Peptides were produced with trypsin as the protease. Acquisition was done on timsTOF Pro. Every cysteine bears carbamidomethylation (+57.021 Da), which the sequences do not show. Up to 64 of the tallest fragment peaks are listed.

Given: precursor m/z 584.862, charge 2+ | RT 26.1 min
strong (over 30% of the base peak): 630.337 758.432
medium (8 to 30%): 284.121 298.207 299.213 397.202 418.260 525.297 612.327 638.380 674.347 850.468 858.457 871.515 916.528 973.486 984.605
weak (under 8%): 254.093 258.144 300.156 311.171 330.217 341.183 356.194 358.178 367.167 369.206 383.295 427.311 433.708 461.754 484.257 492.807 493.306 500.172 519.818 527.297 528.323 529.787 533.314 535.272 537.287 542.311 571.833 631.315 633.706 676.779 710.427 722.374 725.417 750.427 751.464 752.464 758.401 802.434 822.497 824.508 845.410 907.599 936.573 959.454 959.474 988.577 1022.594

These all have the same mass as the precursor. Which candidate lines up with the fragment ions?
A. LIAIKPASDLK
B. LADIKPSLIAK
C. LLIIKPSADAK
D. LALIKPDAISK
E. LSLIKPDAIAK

Answer: D

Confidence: 0.99
Peak labels: y4+ (418.260), y6+ (630.337), y7+ (758.432), y8+ (871.515), y9+ (984.605), y9++ (492.807), y10++ (528.323), b3+ (298.207), b7+ (751.464), b8+ (822.497), y5-H2O++ (258.144), y6-H2O+ (612.327), internal PDA (284.121), internal PDAI (397.202)